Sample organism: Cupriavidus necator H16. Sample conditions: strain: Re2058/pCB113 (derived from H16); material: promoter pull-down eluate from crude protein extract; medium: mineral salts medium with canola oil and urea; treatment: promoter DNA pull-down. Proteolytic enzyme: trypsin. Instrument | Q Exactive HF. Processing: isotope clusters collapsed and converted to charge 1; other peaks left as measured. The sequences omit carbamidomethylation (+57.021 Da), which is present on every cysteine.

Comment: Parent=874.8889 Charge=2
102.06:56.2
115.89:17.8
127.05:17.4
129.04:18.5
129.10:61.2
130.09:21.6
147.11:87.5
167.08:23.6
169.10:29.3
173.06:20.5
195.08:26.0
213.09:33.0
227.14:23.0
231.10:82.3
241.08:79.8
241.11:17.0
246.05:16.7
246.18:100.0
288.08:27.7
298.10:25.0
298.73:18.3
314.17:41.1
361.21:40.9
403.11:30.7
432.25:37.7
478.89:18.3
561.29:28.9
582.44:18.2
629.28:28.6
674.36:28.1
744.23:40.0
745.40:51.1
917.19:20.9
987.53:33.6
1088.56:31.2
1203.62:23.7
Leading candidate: EEGDDDTLEAIEADVK
Confidence: secure, 99%
PTMs: none
Elemental formula: C71H113N17O34
Calculated mass: 1747.7636 Da
Error: -0.2 ppm
Intensity explained: 72%
Source protein: Peptide chain release factor 2 (prfB, A0AAE5ZBJ8)
Taxon: Cupriavidus necator
Neutral mass: 1747.763 Da
Stretches of unproven order: E1-D5, L8-E9
Ion assignments: a1+ = 102.06 | y1-H2O+ = 129.10 | y1-NH3+ = 130.09 | y1+ = 147.11 | int(GD) = 173.06 | a2+ = 231.10 | b2-H2O+ = 241.08 | y2+ = 246.18 | int(GDD) = 288.08 | b3-H2O+ = 298.10 | int(LEA) = 314.17 | y3+ = 361.21 | y4+ = 432.25 | y5+ = 561.29 | y6+ = 674.36 | b7-H2O+ = 744.23 | y7+ = 745.40 | y9+ = 987.53 | y10+ = 1088.56 | y11+ = 1203.62